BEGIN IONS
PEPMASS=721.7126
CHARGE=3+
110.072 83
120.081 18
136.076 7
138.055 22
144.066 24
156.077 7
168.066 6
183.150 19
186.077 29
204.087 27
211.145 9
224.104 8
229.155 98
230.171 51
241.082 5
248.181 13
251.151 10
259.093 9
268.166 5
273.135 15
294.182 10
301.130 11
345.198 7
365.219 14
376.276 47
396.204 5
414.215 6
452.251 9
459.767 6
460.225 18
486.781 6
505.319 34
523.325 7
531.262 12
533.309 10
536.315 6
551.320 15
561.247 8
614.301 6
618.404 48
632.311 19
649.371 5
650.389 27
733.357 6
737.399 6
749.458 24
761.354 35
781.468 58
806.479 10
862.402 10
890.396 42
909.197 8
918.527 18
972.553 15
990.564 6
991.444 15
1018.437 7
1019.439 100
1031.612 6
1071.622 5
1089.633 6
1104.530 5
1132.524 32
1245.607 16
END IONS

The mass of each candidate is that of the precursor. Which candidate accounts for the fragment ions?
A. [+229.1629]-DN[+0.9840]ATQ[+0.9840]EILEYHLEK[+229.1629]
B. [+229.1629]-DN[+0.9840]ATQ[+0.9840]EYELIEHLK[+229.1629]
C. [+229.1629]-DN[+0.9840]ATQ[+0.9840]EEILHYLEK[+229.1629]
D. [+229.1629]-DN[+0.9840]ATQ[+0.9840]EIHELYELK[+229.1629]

Candidate C.

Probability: 99%
Marked peaks:
110.072,imm. H
136.076,imm. Y
230.171,cleaved tag
241.082,internal Q[+0.9840]E-H2O
251.151,internal LH
259.093,internal Q[+0.9840]E
273.135,internal HY-CO
301.130,internal HY
345.198,b1+
376.276,y1+
414.215,internal LHY
459.767,y5++
460.225,b2+
505.319,y2+
531.262,b3+
614.301,b4-H2O+
618.404,y3+
632.311,b4+
733.357,a5+
761.354,b5+
781.468,y4+
862.402,a6+
890.396,b6+
918.527,y5+
991.444,a7+
1019.439,b7+
1031.612,y6+
1104.530,a8+
1132.524,b8+
1245.607,b9+